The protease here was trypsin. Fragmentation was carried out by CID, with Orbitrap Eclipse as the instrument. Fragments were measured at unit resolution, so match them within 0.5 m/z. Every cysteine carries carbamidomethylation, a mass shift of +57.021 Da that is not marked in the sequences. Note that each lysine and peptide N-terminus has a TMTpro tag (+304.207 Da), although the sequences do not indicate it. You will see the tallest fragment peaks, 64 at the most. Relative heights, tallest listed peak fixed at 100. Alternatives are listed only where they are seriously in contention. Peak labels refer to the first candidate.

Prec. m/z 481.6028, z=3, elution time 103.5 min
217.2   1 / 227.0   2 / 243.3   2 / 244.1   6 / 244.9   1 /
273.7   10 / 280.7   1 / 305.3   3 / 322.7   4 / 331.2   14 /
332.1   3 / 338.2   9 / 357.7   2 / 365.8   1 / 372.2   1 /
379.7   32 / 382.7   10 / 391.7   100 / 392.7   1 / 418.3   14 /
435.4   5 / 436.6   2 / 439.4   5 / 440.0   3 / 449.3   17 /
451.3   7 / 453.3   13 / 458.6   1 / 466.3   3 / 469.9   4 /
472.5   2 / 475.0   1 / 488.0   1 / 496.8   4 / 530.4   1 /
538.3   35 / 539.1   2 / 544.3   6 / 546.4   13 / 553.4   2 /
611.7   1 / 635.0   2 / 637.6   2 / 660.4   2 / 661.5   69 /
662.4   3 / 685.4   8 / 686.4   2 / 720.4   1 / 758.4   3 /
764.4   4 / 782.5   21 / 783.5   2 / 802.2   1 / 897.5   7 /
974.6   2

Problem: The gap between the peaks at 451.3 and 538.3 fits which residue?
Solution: It works out to 87.0, which fits serine (S) (residue mass 87.0).

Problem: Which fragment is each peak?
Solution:
- b2++, 273.7
- b3++, 331.2
- y2, 338.2
- b4++, 379.7
- y6-H2O++, 382.7
- y6++, 391.7
- b1, 418.3
- y7++, 449.3
- y3, 451.3
- b5++, 453.3
- b6++, 496.8
- y4, 538.3
- y4 iso1, 539.1
- b7-H2O++, 544.3
- b2, 546.4
- b7++, 553.4
- b3, 661.5
- b3 iso1, 662.4
- y5, 685.4
- y5 iso1, 686.4
- b4, 758.4
- y6-H2O, 764.4
- y6, 782.5
- y6 iso1, 783.5
- y7, 897.5

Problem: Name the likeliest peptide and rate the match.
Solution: LQDPFSLYR - very high, 99%

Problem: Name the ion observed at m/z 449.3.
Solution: m/z 449.3 corresponds to y7++, i.e. the last 7 residues (DPFSLYR), charge 2+.

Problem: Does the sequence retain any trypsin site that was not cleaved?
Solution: No missed sites.

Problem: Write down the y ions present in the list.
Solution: y2, y3, y4, y5, y6 and y7.

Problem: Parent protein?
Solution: Succinate dehydrogenase [ubiquinone] iron-sulfur subunit, mitochondrial (SDHB, P21912), residues 234 to 242.